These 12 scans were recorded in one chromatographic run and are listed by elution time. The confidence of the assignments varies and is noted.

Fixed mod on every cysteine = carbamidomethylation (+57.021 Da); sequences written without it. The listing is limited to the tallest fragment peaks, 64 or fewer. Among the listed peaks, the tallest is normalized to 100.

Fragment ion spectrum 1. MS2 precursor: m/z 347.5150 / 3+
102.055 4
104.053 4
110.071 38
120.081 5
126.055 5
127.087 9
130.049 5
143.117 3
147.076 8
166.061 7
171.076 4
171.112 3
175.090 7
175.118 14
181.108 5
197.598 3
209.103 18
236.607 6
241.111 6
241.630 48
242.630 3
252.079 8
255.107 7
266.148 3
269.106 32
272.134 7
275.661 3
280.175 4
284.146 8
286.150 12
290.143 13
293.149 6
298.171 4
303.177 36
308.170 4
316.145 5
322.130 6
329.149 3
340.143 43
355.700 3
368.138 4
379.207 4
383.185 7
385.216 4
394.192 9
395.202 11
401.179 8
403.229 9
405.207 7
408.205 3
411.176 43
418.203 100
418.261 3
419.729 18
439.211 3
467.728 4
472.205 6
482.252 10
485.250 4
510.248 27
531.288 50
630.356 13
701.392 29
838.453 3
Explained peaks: 147.076 [y1 +Q] | 303.177 [y2 +R] | 418.203 [y3 +D] | 531.288 [y4 +I] | 266.148 [y4++] | 630.356 [y5 +V] | 701.392 [y6 +A] | 838.453 [y7 +H] | 419.729 [y7++] | 485.250 [y8++ +M] | 340.143 [b3 +AMH] | 411.176 [b4 +A] | 510.248 [b5 +V] | 130.049 [y1-NH3] | 286.150 [y2-NH3] | 401.179 [y3-NH3] | 322.130 [b3-H2O] | 175.090 [a2] | 383.185 [a4] | 482.252 [a5] | 143.117 [int(AV-CO)] | 171.112 [int(AV)] | 181.108 [int(HA-CO)] | 209.103 [int(HA)] | 241.111 [int(MH-CO)] | 269.106 [int(MH)] | 272.134 [int(DR)] | 308.170 [int(HAV)] | 385.216 [int(IDR)] | 439.211 [int(MHAV)] | 104.053 [imm. M] | 110.071 [imm. H]
Ranking:
- AMHAVIDRQ, 0.99
Explained intensity: 71%
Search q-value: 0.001
Termini: one end was not made by the enzyme

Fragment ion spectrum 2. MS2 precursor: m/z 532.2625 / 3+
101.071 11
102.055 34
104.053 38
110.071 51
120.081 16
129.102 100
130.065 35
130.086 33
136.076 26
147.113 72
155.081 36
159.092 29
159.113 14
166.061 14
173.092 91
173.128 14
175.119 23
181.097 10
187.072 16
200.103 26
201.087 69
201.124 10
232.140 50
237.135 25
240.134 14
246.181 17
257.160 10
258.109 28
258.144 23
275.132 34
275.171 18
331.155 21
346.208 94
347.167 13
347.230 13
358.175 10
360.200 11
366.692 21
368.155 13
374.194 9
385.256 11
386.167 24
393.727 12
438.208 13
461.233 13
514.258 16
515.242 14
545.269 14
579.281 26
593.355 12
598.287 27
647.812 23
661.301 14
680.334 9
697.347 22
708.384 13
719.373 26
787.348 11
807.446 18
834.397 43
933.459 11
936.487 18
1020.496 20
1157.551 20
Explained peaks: 147.113 [y1 +K] | 246.181 [y2 +V] | 347.230 [y3 +T] | 719.373 [y6 +GEW] | 834.397 [y7 +D] | 933.459 [y8 +V] | 1020.496 [y9 +S] | 1157.551 [y10 +H] | 579.281 [y10++] | 647.812 [y11++ +H] | 697.347 [y12++ +V] | 201.087 [b2 +AE] | 661.301 [b6] | 331.155 [b6++] | 438.208 [b8++ +VD] | 129.102 [y1-H2O] | 130.086 [y1-NH3] | 173.092 [a2] | 374.194 [int(VHH)] | 102.055 [imm. E] | 110.071 [imm. H] | 159.092 [imm. W]
Ranking:
- AEVHHSVDGEWTVK with an M+1 precursor, 0.99
Explained intensity: 47%
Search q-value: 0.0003

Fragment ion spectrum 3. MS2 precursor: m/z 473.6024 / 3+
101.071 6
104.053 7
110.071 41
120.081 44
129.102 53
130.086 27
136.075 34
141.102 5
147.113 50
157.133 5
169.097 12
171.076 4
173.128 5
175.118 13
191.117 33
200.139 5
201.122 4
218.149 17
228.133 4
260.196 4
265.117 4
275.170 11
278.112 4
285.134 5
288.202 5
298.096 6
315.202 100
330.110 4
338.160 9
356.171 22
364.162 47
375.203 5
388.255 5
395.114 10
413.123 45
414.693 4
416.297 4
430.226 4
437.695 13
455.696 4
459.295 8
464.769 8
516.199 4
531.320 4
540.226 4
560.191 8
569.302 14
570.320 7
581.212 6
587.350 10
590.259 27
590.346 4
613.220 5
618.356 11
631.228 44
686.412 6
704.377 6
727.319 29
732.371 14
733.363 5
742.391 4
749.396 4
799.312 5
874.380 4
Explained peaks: 147.113 [y1 +K] | 218.149 [y2 +A] | 275.170 [y3 +G] | 388.255 [y4 +I] | 459.295 [y5 +A] | 587.350 [y6 +Q] | 686.412 [y7 +V] | 200.139 [b2 +KA] | 228.133 [b5++ +APS] | 569.302 [b7 +GG] | 732.371 [b8 +Y] | 129.102 [y1-H2O] | 130.086 [y1-NH3] | 201.122 [y2-NH3] | 570.320 [y6-NH3] | 278.112 [int(GGY)] | 101.071 [imm. Q] | 136.075 [imm. Y]
Ranking:
- KAAPSGGYVQAIGAK with an M+1 precursor, 0.90
Explained intensity: 30%
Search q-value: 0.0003

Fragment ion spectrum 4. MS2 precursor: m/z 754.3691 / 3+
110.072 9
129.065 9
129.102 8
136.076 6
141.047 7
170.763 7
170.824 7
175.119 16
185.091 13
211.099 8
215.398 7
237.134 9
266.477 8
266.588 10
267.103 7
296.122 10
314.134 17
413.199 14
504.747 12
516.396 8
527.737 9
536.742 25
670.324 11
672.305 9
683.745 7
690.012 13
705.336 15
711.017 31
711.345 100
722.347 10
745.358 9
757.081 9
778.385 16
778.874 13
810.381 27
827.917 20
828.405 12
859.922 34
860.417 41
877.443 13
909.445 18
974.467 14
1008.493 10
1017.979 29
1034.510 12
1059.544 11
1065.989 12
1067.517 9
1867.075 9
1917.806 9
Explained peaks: 175.119 [y1 +R] | 670.324 [y6] | 828.405 [y8 +GT] | 536.742 [y10++ +PM(ox)] | 672.305 [y12++ +RD] | 810.381 [y14++ +LY] | 859.922 [y15++ +V] | 909.445 [y16++ +V] | 129.065 [b2 +GA] | 504.747 [y10-CH4SO++] | 527.737 [y10-H2O++] | 778.385 [y14-CH4SO++] | 827.917 [y15-CH4SO++] | 1008.493 [y18-H2O++] | 296.122 [int(PSE-H2O)] | 314.134 [int(PSE)] | 413.199 [int(PSEV)] | 110.072 [imm. H] | 136.076 [imm. Y] | 860.417 [y15++ isotope]
Ranking:
- GAPSEVVLYRDPM(ox)GTHSAAER with an M+2 precursor, 0.85
Explained intensity: 43%
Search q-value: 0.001

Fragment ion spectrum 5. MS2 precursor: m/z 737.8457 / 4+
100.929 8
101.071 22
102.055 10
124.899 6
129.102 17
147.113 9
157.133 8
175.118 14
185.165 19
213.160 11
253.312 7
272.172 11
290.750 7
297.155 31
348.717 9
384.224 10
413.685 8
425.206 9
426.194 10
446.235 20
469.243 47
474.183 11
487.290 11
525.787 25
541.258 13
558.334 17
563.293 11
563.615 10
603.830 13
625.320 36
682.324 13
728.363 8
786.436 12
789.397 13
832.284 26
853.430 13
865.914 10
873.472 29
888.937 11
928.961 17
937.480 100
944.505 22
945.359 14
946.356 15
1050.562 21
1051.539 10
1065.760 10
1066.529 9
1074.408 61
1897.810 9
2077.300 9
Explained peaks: 175.118 [y1 +R] | 272.172 [y2 +P] | 446.235 [y4 +SS] | 937.480 [y9] | 469.243 [y9++] | 1050.562 [y10 +L] | 525.787 [y10++] | 603.830 [y12++ +GV] | 789.397 [y15++ +EQN] | 853.430 [y16++ +Q] | 625.320 [y18+++ +PA] | 832.284 [b8] | 945.359 [b9 +I] | 1074.408 [b10 +E] | 928.961 [y18-NH3++] | 185.165 [int(VL-CO)] | 213.160 [int(VL)] | 297.155 [int(PAQ)] | 384.224 [int(NGVL)] | 426.194 [int(EPAQ)] | 101.071 [imm. Q] | 102.055 [imm. E] | 946.356 [b9 isotope]
Ranking:
- TSGSHDSCIEPAQEQNGVLPGSHISSPR with an M+1 precursor, 0.90
Explained intensity: 64%
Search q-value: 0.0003

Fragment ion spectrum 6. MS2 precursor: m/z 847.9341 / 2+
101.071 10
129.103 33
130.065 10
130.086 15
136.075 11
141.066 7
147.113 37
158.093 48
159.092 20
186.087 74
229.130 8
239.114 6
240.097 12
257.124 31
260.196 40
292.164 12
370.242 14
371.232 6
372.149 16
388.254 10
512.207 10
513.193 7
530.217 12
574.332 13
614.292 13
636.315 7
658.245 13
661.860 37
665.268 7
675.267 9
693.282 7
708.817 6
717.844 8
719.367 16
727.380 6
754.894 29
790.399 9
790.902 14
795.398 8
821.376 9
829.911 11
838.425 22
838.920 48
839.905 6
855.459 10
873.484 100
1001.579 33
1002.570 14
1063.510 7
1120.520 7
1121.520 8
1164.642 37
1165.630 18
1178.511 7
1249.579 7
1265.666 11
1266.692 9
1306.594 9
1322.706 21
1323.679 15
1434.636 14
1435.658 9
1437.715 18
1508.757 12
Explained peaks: 147.113 [y1 +K] | 260.196 [y2 +I] | 388.254 [y3 +Q] | 574.332 [y4 +W] | 873.484 [y7 +PTT] | 1001.579 [y8 +K] | 1164.642 [y9 +Y] | 1265.666 [y10 +T] | 1322.706 [y11 +G] | 661.860 [y11++] | 1437.715 [y12 +D] | 719.367 [y12++] | 1508.757 [y13 +A] | 754.894 [y13++] | 790.399 [y14++ +A] | 186.087 [b2 +NA] | 257.124 [b3 +A] | 372.149 [b4 +D] | 530.217 [b6 +GT] | 693.282 [b7 +Y] | 821.376 [b8 +K] | 1120.520 [b11 +PTT] | 1306.594 [b12 +W] | 717.844 [b13++ +Q] | 129.103 [y1-H2O] | 130.086 [y1-NH3] | 370.242 [y3-H2O] | 371.232 [y3-NH3] | 855.459 [y7-H2O] | 239.114 [b3-H2O] | 240.097 [b3-NH3] | 512.207 [b6-H2O] | 513.193 [b6-NH3] | 675.267 [b7-H2O] | 708.817 [b13-H2O++] | 158.093 [a2] | 229.130 [a3] | 838.425 [parent-H2O++] | 838.920 [parent-NH3++] | 292.164 [int(YK)] | 614.292 [int(PTTWQ)] | 727.380 [int(PTTWQI)] | 101.071 [imm. Q] | 136.075 [imm. Y] | 159.092 [imm. W] | 790.902 [y14++ isotope] | 1121.520 [b11 isotope]
Ranking:
- NAADGTYKPTTWQIK with an M+1 precursor, 0.99
Explained intensity: 85%
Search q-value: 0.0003

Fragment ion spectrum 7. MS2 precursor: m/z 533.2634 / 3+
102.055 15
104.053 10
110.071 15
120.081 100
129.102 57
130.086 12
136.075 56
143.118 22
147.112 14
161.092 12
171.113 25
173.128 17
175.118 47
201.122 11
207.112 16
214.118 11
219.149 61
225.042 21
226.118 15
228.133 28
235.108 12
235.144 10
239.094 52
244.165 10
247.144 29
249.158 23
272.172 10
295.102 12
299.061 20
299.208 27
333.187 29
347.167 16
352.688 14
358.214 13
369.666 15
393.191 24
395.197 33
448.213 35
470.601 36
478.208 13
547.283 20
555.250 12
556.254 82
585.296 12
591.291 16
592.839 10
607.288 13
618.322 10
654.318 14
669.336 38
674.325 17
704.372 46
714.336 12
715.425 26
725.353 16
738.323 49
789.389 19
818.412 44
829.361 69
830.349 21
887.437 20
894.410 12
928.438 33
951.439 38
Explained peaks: 175.118 [y1 +R] | 393.191 [y3 +SM] | 556.254 [y4 +Y] | 669.336 [y5 +L] | 585.296 [b5] | 714.336 [b6 +E] | 829.361 [b7 +D] | 928.438 [b8 +V] | 102.055 [imm. E] | 104.053 [imm. M] | 136.075 [imm. Y]
Ranking:
- ARVEEEDVLYSMR with an M+1 precursor, 0.99
Explained intensity: 24%
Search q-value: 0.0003

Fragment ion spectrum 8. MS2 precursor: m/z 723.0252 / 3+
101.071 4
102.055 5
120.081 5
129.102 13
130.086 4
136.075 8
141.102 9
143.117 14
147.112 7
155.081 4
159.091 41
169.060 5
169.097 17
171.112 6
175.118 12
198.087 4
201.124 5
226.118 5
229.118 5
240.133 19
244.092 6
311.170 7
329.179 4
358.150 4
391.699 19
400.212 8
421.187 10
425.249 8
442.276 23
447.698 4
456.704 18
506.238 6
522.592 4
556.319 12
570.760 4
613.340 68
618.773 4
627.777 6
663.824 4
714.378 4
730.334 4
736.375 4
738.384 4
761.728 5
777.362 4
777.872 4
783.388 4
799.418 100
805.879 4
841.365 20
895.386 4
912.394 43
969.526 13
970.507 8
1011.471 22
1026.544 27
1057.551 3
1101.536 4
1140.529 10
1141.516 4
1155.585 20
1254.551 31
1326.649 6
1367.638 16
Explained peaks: 175.118 [y1 +R] | 442.276 [y4 +PGL] | 556.319 [y5 +N] | 613.340 [y6 +G] | 799.418 [y7 +W] | 400.212 [y7++] | 969.526 [y9 +GI] | 1026.544 [y10 +G] | 1155.585 [y11 +E] | 841.365 [b8] | 421.187 [b8++] | 912.394 [b9 +A] | 456.704 [b9++] | 1011.471 [b10 +V] | 506.238 [b10++] | 570.760 [b11++ +E] | 1254.551 [b13 +GG] | 627.777 [b13++] | 1367.638 [b14 +I] | 777.362 [b15++ +W] | 805.879 [b16++ +G] | 425.249 [y4-NH3] | 391.699 [y7-NH3++] | 169.097 [b2-NH3] | 447.698 [b9-H2O++] | 618.773 [b13-H2O++] | 143.117 [int(AV-CO)] | 155.081 [int(GP)] | 171.112 [int(AV)] | 201.124 [int(VE-CO)] | 229.118 [int(VE)] | 244.092 [int(EGG)] | 358.150 [int(WGN)] | 101.071 [imm. Q] | 102.055 [imm. E] | 159.091 [imm. W]
Ranking:
- KGPDEEGQAVEGGIWGNPGLR with an M+1 precursor, 0.99
Explained intensity: 79%
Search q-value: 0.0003

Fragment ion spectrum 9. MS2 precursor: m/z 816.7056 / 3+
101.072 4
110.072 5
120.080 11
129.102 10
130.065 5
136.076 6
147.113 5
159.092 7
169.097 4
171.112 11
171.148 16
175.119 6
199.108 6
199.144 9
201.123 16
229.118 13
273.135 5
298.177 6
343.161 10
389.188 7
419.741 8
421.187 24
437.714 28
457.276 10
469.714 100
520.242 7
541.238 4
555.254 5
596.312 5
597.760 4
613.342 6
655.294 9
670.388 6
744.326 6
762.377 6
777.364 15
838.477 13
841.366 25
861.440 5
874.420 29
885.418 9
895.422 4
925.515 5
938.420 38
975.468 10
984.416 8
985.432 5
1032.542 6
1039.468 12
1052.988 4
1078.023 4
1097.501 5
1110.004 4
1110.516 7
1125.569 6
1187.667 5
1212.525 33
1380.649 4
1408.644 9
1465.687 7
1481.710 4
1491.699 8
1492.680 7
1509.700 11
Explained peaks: 175.119 [y1 +R] | 744.326 [y6] | 841.366 [y7 +P] | 421.187 [y7++] | 938.420 [y8 +P] | 469.714 [y8++] | 1039.468 [y9 +T] | 520.242 [y9++] | 895.422 [y16++] | 1052.988 [y18++ +WE] | 1110.004 [y19++ +N] | 229.118 [b2 +VE] | 343.161 [b3 +N] | 885.418 [b7] | 1097.501 [b9 +PD] | 1212.525 [b10 +D] | 655.294 [b11++ +P] | 1408.644 [b12 +V] | 1509.700 [b13 +T] | 389.188 [y7-CH4SO++] | 874.420 [y8-CH4SO] | 437.714 [y8-CH4SO++] | 975.468 [y9-CH4SO] | 597.760 [b10-H2O++] | 1491.699 [b13-H2O] | 1492.680 [b13-NH3] | 201.123 [a2] | 1380.649 [a12] | 1481.710 [a13] | 171.112 [int(TP-CO)] | 199.108 [int(TP)] | 298.177 [int(PVT)] | 120.080 [imm. F] | 159.092 [imm. W]
Ranking:
- VENWEARPDDPVTPPGMFSM(ox)R with an M+1 precursor, 0.45
- VENWEARPDDPVTPPGM(ox)FSMR with an M+1 precursor, 0.35
- VENWEARPDDPVTPP(ox)GMFSMR with an M+1 precursor, 0.05

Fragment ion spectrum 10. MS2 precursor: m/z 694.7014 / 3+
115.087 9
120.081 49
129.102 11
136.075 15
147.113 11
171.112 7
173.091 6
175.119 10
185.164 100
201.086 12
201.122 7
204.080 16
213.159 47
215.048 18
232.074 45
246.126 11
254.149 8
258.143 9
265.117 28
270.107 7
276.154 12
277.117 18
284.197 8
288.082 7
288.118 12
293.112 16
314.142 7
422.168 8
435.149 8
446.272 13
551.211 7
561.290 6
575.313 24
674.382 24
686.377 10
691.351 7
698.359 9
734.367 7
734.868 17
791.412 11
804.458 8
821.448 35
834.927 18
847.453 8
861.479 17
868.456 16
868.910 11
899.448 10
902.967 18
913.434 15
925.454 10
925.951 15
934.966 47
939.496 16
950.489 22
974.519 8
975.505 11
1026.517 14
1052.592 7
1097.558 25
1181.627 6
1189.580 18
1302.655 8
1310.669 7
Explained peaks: 147.113 [y1 +K] | 698.359 [y5] | 868.456 [y7 +GL] | 939.496 [y8 +A] | 1052.592 [y9 +I] | 1181.627 [y10 +E] | 1310.669 [y11 +E] | 691.351 [y12++ +A] | 734.868 [y13++ +S] | 791.412 [y14++ +L] | 834.927 [y15++ +S] | 899.448 [y16++ +E] | 934.966 [y17++ +A] | 213.159 [b2 +VI] | 284.197 [b3 +A] | 129.102 [y1-H2O] | 277.117 [y4-NH3++] | 804.458 [y7-CH4SO] | 902.967 [y17-CH4SO++] | 925.951 [y17-H2O++] | 185.164 [a2] | 171.112 [int(GL)] | 173.091 [int(AE-CO)] | 201.086 [int(AE)] | 201.122 [int(SL)] | 258.143 [int(KE)] | 270.107 [int(AES-H2O)] | 288.118 [int(AES)] | 120.081 [imm. F]
Ranking:
- VIAESLSAEEIAGLKEM(ox)FK with an M+1 precursor, 0.99
Explained intensity: 50%
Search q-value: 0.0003

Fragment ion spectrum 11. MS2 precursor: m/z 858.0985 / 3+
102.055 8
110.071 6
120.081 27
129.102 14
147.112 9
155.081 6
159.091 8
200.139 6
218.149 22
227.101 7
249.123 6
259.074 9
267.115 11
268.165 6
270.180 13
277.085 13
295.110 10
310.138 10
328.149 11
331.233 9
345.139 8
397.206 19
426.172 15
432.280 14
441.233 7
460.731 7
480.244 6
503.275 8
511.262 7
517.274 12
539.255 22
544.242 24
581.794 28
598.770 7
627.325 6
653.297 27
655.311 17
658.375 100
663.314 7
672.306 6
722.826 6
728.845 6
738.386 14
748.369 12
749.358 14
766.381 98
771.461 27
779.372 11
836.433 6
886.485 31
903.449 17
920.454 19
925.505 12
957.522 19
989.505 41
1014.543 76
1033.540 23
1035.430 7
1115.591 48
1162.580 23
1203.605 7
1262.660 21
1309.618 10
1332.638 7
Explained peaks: 147.112 [y1 +K] | 218.149 [y2 +A] | 331.233 [y3 +I] | 432.280 [y4 +T] | 658.375 [y6 +PE] | 771.461 [y7 +I] | 886.485 [y8 +D] | 957.522 [y9 +A] | 1014.543 [y10 +G] | 1115.591 [y11 +T] | 1262.660 [y12 +F] | 903.449 [y17++] | 426.172 [b4] | 539.255 [b5 +I] | 653.297 [b6 +N] | 766.381 [b7 +L] | 920.454 [b9 +PG] | 460.731 [b9++] | 1033.540 [b10 +L] | 517.274 [b10++] | 1162.580 [b11 +E] | 581.794 [b11++] | 1309.618 [b12 +M(ox)] | 655.311 [b12++] | 728.845 [b13++ +F] | 779.372 [b14++ +T] | 129.102 [y1-H2O] | 200.139 [y2-H2O] | 748.369 [b7-H2O] | 749.358 [b7-NH3] | 511.262 [a5] | 738.386 [a7] | 836.433 [parent-CH4SO+++] | 155.081 [int(PG)] | 227.101 [int(PE)] | 249.123 [int(FT)] | 259.074 [int(EM(ox)-H2O)] | 267.115 [int(M(ox)F-CO)] | 268.165 [int(LPG)] | 277.085 [int(EM(ox))] | 295.110 [int(M(ox)F)] | 310.138 [int(PET-H2O)] | 328.149 [int(PET)] | 345.139 [int(TGAD)] | 397.206 [int(PGLE)] | 441.233 [int(IPET)] | 544.242 [int(PGLEM(ox))] | 102.055 [imm. E] | 110.071 [imm. H] | 120.081 [imm. F]
Ranking:
- SNSHINLPGLEM(ox)FTGADIPETIAK with an M+1 precursor, 0.99
Explained intensity: 87%
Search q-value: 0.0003

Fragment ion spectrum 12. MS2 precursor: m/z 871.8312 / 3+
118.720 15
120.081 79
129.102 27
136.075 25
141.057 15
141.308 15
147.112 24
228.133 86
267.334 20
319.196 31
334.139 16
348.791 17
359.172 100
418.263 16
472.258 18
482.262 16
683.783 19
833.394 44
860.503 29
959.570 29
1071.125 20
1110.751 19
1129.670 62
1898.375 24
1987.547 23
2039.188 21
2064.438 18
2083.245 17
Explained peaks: 147.112 [y1 +K] | 319.196 [y3 +AT] | 418.263 [y4 +V] | 860.503 [y8] | 959.570 [y9 +V] | 1129.670 [y11 +GI] | 228.133 [b2 +IN] | 359.172 [b3 +M] | 472.258 [b4 +I] | 129.102 [y1-H2O] | 482.262 [int(PGVVE)] | 120.081 [imm. F]
Ranking:
- INMIPGVVENGLFVGIVETVLVATK with an M+1 precursor, 0.90
Explained intensity: 61%
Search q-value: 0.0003

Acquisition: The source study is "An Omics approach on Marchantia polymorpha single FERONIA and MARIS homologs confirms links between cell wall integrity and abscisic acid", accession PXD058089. The sample was prepared from Marchantia polymorpha. The sample: run type: fraction series; material: thallus with rhizoids; pooled conditions: Tak-1, Tak-2, Mpfer-1, Mpmri-1; extract: strong cation exchange fractionation; fraction: SCX fraction 8. enzyme=trypsin. Acquisition details: instrument Q Exactive Plus, fragmentation HCD.